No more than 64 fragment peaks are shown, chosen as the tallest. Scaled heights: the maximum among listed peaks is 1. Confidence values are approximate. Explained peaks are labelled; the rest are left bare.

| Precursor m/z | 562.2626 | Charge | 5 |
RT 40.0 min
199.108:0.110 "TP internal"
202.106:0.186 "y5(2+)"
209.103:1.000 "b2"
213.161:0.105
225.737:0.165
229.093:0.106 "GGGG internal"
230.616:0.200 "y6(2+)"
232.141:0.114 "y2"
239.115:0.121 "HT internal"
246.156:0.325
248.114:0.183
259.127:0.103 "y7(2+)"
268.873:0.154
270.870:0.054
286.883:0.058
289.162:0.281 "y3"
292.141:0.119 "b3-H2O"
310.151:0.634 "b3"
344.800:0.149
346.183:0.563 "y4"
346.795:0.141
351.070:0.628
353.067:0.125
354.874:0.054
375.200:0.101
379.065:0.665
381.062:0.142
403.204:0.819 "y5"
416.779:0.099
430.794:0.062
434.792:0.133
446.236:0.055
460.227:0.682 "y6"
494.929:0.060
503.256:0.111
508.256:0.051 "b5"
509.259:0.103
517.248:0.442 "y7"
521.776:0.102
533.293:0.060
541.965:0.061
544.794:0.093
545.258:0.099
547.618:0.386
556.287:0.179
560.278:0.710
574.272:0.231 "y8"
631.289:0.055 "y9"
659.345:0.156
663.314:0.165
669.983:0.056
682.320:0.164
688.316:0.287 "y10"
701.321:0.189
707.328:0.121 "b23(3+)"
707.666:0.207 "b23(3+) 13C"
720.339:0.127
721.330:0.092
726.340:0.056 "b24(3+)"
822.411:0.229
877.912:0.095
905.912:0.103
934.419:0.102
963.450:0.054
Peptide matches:
#1 AHTPTPGIYM(ox)GRPTHSGGGGGGGGGGGGGGGGR: 90%
Modifications: oxidation on M10
Share of listed intensity explained: 48%
Bond coverage: 12 of 32
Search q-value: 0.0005
Protein match: Transformer-2 protein homolog alpha (TRA2A, Q13595)
Location: 200-232
Neutral mass: 2806.277 Da
Order not fixed by the main ion series: A1-H2, P4-T5, P6-G23, G32-R33

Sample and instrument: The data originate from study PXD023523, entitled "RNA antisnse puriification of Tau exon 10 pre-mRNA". The biological material was derived from Homo sapiens. Recorded for this sample: strain: SH-SY5Y; material: cells; genotype: stably expressing Tau minigene; treatment: Tau minigene pre-mRNA probe pull-down; extract: RNA antisense purification after UV crosslinking. Enzyme: trypsin. The fragmentation method was HCD, and the measurements were made on Q Exactive HF.